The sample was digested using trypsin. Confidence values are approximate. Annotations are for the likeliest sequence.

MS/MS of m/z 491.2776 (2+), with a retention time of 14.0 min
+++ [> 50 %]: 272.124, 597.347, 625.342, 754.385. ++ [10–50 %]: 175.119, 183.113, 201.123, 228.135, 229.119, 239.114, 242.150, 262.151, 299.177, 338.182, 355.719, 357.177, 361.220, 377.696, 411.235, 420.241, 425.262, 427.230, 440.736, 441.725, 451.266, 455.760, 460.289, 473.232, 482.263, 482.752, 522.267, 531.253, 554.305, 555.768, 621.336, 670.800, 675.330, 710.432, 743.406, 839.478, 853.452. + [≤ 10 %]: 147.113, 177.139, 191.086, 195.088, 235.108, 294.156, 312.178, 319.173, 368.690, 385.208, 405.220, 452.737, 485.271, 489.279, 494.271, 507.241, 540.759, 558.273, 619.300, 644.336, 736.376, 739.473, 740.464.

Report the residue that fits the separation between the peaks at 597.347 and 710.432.
The gap comes to 113.085. The residue that fits is leucine or isoleucine (L/I), residue mass 113.084.

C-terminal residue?
It is arginine (R).

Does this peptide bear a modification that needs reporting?
No reportable modification.

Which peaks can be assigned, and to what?
y1 (175.12), y2 (262.15), b3 (272.12), y5(2+) (299.18), y6(2+) (355.72), y3 (361.22), b4 (385.21), y7-H2O(2+) (411.24), y7(2+) (420.24), y8(2+) (455.76), y4 (460.29), a5 (494.27), b5 (522.27), y5 (597.35), b6 (621.34), y6 (710.43), y7 (839.48)

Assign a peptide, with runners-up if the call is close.
#1 AAELHVVSR (confidence 0.99)

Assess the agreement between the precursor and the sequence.
The calculated value is m/z 491.2774, and the resulting error is +0.3 ppm.

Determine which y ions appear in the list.
y1, y2, y3, y4, y5, y6, y7 and y8.